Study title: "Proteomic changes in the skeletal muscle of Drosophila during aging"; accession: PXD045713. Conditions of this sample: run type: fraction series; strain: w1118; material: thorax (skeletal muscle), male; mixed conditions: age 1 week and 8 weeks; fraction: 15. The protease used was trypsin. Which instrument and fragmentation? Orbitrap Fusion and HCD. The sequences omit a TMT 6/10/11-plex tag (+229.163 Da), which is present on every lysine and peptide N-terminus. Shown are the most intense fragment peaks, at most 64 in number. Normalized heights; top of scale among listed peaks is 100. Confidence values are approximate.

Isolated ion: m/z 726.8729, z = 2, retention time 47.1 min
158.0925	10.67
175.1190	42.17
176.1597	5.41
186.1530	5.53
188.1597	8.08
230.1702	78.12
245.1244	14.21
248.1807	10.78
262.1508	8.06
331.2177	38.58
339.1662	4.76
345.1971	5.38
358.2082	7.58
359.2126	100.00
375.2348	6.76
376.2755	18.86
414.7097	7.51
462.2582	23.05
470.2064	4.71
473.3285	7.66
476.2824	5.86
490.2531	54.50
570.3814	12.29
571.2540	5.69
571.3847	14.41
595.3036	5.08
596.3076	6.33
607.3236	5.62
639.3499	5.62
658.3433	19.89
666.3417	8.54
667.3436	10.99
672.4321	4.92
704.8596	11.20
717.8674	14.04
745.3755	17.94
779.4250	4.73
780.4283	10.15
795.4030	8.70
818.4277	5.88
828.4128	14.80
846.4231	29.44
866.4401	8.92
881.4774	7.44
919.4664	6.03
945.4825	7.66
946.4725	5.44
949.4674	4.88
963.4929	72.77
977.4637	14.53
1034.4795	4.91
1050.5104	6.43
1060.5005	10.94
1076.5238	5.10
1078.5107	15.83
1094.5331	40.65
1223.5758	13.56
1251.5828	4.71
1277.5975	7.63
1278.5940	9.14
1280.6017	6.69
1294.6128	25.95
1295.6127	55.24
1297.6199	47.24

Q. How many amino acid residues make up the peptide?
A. 11 residues long.

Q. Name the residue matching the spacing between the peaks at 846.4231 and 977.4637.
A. Between the peaks lies a gap of 131.0406, matching methionine (M), for which the residue mass is 131.0405.

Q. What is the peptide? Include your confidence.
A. EMPASTMTLSR
Certainty: secure, 99%

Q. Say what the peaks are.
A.
mz,ion
175.1190,y(1)
262.1508,y(2)
375.2348,y(3)
476.2824,y(4)
607.3236,y(5)
795.4030,y(7)
866.4401,y(8)
963.4929,y(9)
1094.5331,y(10)
359.2126,b(1)
490.2531,b(2)
658.3433,b(4)
745.3755,b(5)
846.4231,b(6)
977.4637,b(7)
1078.5107,b(8)
158.0925,y(1)-NH3
245.1244,y(2)-NH3
358.2082,y(3)-NH3
945.4825,y(9)-H2O
946.4725,y(9)-NH3
1076.5238,y(10)-H2O
828.4128,b(6)-H2O
1060.5005,b(8)-H2O
331.2177,a(1)
462.2582,a(2)
818.4277,a(6)
949.4674,a(7)
1050.5104,a(8)
717.8674,precursor-H2O^2
230.1702,tag ion

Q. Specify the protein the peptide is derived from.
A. Chascon, isoform D (chas, X2JE77), residues 987 to 997.

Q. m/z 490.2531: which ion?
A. m/z 490.2531 represents b(2), namely the first 2 residues (EM), charge 1+.